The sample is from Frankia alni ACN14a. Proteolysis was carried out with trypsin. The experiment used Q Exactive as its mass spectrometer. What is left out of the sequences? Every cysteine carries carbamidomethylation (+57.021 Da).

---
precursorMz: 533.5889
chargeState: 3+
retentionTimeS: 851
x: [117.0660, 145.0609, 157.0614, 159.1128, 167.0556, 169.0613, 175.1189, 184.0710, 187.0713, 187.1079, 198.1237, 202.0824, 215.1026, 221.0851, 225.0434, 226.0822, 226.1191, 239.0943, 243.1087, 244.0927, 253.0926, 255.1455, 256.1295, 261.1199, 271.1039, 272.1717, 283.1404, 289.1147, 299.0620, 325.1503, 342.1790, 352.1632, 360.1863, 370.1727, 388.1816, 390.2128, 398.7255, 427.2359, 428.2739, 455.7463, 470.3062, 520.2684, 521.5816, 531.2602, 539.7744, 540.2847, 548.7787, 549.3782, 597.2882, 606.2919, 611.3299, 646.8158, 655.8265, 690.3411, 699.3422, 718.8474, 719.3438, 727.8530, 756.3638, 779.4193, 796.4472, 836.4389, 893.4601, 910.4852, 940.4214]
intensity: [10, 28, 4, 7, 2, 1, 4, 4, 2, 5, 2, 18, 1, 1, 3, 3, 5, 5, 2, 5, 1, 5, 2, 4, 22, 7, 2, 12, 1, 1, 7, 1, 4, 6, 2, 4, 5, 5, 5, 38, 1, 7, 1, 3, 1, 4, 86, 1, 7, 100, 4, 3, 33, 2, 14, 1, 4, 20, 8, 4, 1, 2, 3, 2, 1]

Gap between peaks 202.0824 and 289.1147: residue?
Observed difference: 87.0323. Matching residue: serine (S). Residue mass: 87.0320.

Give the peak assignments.
175.1189 = y1 +R; 272.1717 = y2 +P; 428.2739 = y3 +R; 796.4472 = y7; 398.7255 = y7^2; 427.2359 = y8^2 +G; 910.4852 = y9 +G; 455.7463 = y9^2; 520.2684 = y10^2 +E; 548.7787 = y11^2 +G; 606.2919 = y12^2 +D; 655.8265 = y13^2 +V; 699.3422 = y14^2 +S; 727.8530 = y15^2 +G; 756.3638 = y16^2 +G; 145.0609 = b2 +SG; 202.0824 = b3 +G; 289.1147 = b4 +S; 388.1816 = b5 +V; 255.1455 = y2-NH3; 540.2847 = y4-NH3; 611.3299 = y5-NH3; 779.4193 = y7-NH3; 390.2128 = y7-NH3^2; 836.4389 = y8-NH3; 893.4601 = y9-NH3; 539.7744 = y11-H2O^2; 597.2882 = y12-H2O^2; 646.8158 = y13-H2O^2; 690.3411 = y14-H2O^2; 718.8474 = y15-H2O^2; 719.3438 = y15-NH3^2; 184.0710 = b3-H2O; 271.1039 = b4-H2O; 370.1727 = b5-H2O; 117.0660 = a2; 261.1199 = a4; 360.1863 = a5; 159.1128 = SV-CO internal; 169.0613 = GE-H2O internal; 187.0713 = GE internal; 187.1079 = SV internal; 215.1026 = VD internal; 226.0822 = GEG-H2O internal; 226.1191 = GPA internal; 244.0927 = GEG internal; 283.1404 = GGPA internal

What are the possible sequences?
SGGSVDGEGGPAAERPR - very high, 99%

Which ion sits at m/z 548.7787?
Ion: y11^2. m/z: 548.7787. Corresponds to the last 11 residues (GEGGPAAERPR), charge 2+.

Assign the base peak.
m/z 606.2919 corresponds to y12^2, i.e. the last 12 residues (DGEGGPAAERPR), charge 2+.

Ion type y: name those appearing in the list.
y1, y2, y3, y7, y8, y9, y10, y11, y12, y13, y14, y15 and y16.

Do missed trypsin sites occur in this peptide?
It has none.